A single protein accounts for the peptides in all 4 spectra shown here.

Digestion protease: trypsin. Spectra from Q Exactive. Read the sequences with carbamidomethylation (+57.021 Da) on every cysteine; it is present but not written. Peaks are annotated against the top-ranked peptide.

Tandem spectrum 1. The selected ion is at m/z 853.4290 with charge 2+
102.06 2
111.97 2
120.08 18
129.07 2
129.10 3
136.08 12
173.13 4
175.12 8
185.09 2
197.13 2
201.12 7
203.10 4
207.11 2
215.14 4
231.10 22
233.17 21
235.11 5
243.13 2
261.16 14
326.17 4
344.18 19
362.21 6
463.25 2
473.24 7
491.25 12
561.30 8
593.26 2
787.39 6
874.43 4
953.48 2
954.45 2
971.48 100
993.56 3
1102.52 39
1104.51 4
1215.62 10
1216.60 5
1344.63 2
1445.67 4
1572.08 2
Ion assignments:
| m/z | ion |
|---|---|
| 175.12 | y1 |
| 561.30 | y5 |
| 787.39 | y7 |
| 874.43 | y8 |
| 971.48 | y9 |
| 1102.52 | y10 |
| 1215.62 | y11 |
| 1344.63 | y12 |
| 261.16 | b2 |
| 362.21 | b3 |
| 491.25 | b4 |
| 953.48 | y9-H2O |
| 954.45 | y9-NH3 |
| 473.24 | b4-H2O |
| 233.17 | a2 |
| 173.13 | SL-CO internal |
| 185.09 | PS internal |
| 197.13 | IT-H2O internal |
| 201.12 | SL internal |
| 203.10 | TE-CO internal |
| 215.14 | IT internal |
| 231.10 | TE internal |
| 243.13 | EI internal |
| 326.17 | ITE-H2O internal |
| 344.18 | ITE internal |
| 102.06 | imm. E |
| 120.08 | imm. F |
Proposed sequence: FITEIMPSPEGSLER
P(correct): 99%

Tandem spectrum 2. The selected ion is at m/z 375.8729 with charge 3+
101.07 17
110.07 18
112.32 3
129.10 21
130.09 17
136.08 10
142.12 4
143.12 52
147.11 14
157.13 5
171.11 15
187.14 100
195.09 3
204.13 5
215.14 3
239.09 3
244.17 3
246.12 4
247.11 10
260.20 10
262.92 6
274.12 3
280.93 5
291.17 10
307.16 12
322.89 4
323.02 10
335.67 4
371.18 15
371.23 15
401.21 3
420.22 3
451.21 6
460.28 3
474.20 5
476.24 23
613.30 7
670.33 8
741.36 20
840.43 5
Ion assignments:
| m/z | ion |
|---|---|
| 147.11 | y1 |
| 204.13 | y2 |
| 291.17 | y3 |
| 476.24 | y5 |
| 613.30 | y6 |
| 307.16 | y6 2+ |
| 670.33 | y7 |
| 335.67 | y7 2+ |
| 741.36 | y8 |
| 371.18 | y8 2+ |
| 840.43 | y9 |
| 215.14 | b2 |
| 129.10 | y1-H2O |
| 130.09 | y1-NH3 |
| 401.21 | y4-H2O |
| 187.14 | a2 |
| 143.12 | AV-CO internal |
| 171.11 | AV internal |
| 195.09 | GH internal |
| 101.07 | imm. Q |
| 110.07 | imm. H |
Proposed sequence: TLAVAGHGQSGK
P(correct): 99%

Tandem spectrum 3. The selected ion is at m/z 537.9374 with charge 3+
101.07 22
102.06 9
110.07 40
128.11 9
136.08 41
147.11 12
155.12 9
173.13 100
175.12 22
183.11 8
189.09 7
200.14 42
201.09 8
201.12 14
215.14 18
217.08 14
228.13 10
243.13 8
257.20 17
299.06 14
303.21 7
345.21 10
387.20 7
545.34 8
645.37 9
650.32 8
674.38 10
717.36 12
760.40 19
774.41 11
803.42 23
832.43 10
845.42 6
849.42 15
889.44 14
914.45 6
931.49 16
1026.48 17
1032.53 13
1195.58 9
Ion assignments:
| m/z | ion |
|---|---|
| 147.11 | y1 |
| 303.21 | y2 |
| 545.34 | y4 |
| 674.38 | y5 |
| 803.42 | y6 |
| 931.49 | y7 |
| 1032.53 | y8 |
| 201.12 | b2 |
| 914.45 | y7-NH3 |
| 183.11 | b2-H2O |
| 173.13 | a2 |
| 189.09 | TD-CO internal |
| 215.14 | EI-CO internal |
| 217.08 | TD internal |
| 243.13 | EI internal |
| 101.07 | imm. Q |
| 102.06 | imm. E |
| 136.08 | imm. Y |
Proposed sequence: TVTDYTQEEIERK
P(correct): 99%

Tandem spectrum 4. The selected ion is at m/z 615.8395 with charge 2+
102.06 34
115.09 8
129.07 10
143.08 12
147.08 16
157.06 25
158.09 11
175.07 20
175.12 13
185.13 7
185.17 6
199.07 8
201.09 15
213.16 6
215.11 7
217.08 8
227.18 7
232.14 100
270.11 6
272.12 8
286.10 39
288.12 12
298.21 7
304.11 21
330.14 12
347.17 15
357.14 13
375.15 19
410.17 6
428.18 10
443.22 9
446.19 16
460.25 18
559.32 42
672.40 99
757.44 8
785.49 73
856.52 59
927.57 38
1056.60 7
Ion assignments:
| m/z | ion |
|---|---|
| 175.12 | y1 |
| 232.14 | y2 |
| 347.17 | y3 |
| 460.25 | y4 |
| 559.32 | y5 |
| 672.40 | y6 |
| 785.49 | y7 |
| 856.52 | y8 |
| 927.57 | y9 |
| 1056.60 | y10 |
| 175.07 | b2 |
| 304.11 | b3 |
| 375.15 | b4 |
| 446.19 | b5 |
| 158.09 | y1-NH3 |
| 215.11 | y2-NH3 |
| 330.14 | y3-NH3 |
| 443.22 | y4-NH3 |
| 157.06 | b2-H2O |
| 286.10 | b3-H2O |
| 357.14 | b4-H2O |
| 428.18 | b5-H2O |
| 147.08 | a2 |
| 115.09 | AA-CO internal |
| 143.08 | AA internal |
| 185.13 | AI internal |
| 185.17 | IV-CO internal |
| 199.07 | SE-H2O internal |
| 201.09 | EA internal |
| 213.16 | IV internal |
| 217.08 | SE internal |
| 227.18 | II internal |
| 270.11 | SEA-H2O internal |
| 272.12 | EAA internal |
| 288.12 | SEA internal |
| 298.21 | AII internal |
| 102.06 | imm. E |
Proposed sequence: SSEAAIIVLDGR
P(correct): 99%

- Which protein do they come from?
  Elongation factor G (TPE_1984, S6A120, Treponema pedis).

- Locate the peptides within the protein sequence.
  TLAVAGHGQSGK (10-21), TVTDYTQEEIERK (46-58), SSEAAIIVLDGR (96-107), FITEIMPSPEGSLER (268-282).

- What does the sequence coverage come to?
  8% of the sequence (52 out of 692 residues).